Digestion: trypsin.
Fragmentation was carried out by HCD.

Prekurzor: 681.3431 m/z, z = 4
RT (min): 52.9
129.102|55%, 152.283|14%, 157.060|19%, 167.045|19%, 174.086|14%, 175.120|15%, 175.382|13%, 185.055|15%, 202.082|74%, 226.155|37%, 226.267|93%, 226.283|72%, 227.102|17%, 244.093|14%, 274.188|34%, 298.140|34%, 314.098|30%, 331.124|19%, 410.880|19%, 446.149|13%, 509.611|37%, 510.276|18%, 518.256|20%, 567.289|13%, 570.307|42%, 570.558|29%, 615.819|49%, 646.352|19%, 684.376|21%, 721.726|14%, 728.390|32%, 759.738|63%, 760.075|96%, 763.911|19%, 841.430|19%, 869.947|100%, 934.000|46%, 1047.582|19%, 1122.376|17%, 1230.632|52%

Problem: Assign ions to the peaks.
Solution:
- 174.086: a2+
- 175.120: y1+
- 185.055: b2-NH3+
- 202.082: b2+
- 226.155: internal-KP
- 227.102: internal-PE
- 244.093: internal-NE
- 274.188: y2+
- 298.140: internal-PEA
- 314.098: b3-NH3+
- 331.124: b3+
- 410.880: y11+++
- 446.149: b4+
- 509.611: y14+++
- 518.256: y4+
- 567.289: y10++
- 615.819: y11++
- 646.352: y5+
- 684.376: y19+++
- 728.390: y13++
- 759.738: y21+++
- 760.075: y21+++ isotope
- 763.911: y14++
- 869.947: y16++
- 934.000: y17++
- 1230.632: y11+

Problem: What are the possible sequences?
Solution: SNEDPEALKPDAPKPTADSLKDEVR
Est. probability: 99%

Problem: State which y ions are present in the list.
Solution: y1, y2, y4, y5, y10, y11, y13, y14, y16, y17, y19 and y21.

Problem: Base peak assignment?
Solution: Ion: y16++. m/z: 869.947. Corresponds to the last 16 residues (PDAPKPTADSLKDEVR), charge 2+.

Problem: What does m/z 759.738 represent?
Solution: Identity of m/z 759.738: y21+++ - the last 21 residues (PEALKPDAPKPTADSLKDEVR), charge 3+.

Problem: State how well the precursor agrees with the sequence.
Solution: That is an error of -0.9 ppm, since the calculated m/z is 681.3437.